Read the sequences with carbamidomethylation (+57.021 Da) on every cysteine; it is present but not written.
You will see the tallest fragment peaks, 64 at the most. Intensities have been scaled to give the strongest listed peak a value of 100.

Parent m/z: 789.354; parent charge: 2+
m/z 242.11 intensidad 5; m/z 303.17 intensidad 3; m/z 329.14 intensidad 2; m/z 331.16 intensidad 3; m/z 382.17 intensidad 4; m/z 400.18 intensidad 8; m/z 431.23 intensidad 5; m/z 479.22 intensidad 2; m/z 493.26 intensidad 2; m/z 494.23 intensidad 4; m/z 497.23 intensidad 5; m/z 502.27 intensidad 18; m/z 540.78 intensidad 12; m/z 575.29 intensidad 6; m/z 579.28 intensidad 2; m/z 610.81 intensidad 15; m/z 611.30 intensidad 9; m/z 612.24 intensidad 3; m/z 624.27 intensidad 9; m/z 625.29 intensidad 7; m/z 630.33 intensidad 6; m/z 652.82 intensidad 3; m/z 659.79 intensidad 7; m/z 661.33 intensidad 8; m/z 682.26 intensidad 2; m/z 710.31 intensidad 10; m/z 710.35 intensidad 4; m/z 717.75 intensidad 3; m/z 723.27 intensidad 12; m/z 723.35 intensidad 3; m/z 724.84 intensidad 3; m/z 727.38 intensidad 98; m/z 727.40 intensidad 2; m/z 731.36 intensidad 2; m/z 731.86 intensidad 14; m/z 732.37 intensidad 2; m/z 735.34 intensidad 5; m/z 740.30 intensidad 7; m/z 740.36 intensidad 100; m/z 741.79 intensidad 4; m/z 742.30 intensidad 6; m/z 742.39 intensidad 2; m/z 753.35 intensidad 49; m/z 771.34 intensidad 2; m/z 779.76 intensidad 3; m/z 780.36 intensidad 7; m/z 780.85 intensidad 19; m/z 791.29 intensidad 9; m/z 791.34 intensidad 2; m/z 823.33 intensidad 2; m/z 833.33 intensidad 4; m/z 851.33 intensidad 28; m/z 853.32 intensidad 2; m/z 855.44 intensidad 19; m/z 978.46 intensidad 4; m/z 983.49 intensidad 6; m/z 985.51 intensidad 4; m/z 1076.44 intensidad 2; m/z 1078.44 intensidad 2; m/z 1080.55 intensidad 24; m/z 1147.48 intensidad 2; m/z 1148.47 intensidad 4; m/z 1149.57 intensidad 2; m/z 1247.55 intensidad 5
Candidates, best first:
1. SATAS[Phospho]PQQPQAQQR (almost certain)
Modified residues: phosphorylation on S5 | Molecular formula: C60H101N22O26P | Stretches of unproven order: S1-A2, Q13-R14
Assigned peaks: y2 at 303.17, y3 at 431.23, y4 at 502.27, y5 at 630.33, y6 at 727.38, y7 at 855.44, y8 at 983.49, y9 at 1080.55, y9 2+ at 540.78, y10 at 1247.55, y10 2+ at 624.27, y11 2+ at 659.79, y12 2+ at 710.31, b4 at 331.16, b7 at 723.27, b8 at 851.33, b10 at 1076.44, b11 at 1147.48, y6-NH3 at 710.35, y10-H3PO4 at 1149.57, y10-H3PO4 2+ at 575.29, y11-H3PO4 2+ at 610.81, y12-H3PO4 2+ at 661.33, b3-H2O at 242.11, b5-H3PO4 at 400.18, b6-H3PO4 at 497.23, b7-H3PO4 at 625.29, b8-H3PO4 at 753.35, b8-H2O at 833.33, b10-H3PO4 at 978.46, a8 at 823.33, p-H3PO4 2+ at 740.36, p-H2O 2+ at 780.36, p-NH3 2+ at 780.85, internal-PQQPQ at 579.28

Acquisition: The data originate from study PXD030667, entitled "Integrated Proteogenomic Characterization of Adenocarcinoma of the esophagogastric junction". Sample from Homo sapiens. The proteins had been digested by trypsin. Instrument of acquisition: autoflex.